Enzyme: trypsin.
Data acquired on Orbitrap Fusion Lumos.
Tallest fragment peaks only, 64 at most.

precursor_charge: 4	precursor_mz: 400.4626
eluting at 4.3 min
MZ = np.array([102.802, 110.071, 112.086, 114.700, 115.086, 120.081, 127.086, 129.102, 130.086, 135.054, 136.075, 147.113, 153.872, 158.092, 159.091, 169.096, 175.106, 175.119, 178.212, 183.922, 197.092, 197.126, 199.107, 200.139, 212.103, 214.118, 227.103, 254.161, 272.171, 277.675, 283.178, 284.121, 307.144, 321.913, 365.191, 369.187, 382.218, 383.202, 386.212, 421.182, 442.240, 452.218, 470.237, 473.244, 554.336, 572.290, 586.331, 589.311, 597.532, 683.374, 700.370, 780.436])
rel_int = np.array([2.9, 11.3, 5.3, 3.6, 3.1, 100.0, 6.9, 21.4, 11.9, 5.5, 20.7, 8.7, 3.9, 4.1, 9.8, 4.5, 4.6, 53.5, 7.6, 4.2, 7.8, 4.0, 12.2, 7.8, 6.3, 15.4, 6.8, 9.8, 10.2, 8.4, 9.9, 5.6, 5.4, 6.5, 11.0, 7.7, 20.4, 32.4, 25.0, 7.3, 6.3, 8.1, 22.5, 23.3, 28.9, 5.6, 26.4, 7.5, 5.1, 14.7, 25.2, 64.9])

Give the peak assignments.
112.086  R-NH3 immonium
120.081  F immonium
158.092  y1-NH3
175.119  y1
199.107  int(TP)
227.103  int(PE)
254.161  b2
272.171  y2
277.675  y5++
283.178  int(GPK)
365.191  b3-H2O
383.202  b3
442.240  a4
470.237  b4
554.336  y5
780.436  y7

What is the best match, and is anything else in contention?
RPESFTTPEGPKPR (confidence 99%)

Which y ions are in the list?
y1, y2, y5 and y7.

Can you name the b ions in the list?
b2, b3 and b4.